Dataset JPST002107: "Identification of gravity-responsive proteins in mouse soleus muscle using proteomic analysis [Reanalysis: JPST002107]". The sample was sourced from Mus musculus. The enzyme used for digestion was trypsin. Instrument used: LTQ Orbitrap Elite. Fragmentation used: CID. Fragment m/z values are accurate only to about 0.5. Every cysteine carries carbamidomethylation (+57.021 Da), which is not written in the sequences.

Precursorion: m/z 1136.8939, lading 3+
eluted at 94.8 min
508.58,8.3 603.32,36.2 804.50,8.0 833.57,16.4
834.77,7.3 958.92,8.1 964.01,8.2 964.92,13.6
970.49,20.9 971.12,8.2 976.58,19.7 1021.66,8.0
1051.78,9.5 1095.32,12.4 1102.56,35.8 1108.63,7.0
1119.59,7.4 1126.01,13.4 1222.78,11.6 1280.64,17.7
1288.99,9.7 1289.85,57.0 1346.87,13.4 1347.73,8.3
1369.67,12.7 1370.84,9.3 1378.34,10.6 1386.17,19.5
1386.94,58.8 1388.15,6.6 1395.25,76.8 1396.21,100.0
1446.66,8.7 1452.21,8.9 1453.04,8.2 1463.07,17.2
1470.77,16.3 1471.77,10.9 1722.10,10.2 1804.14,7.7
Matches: unassigned
Observed mass: 3407.660 Da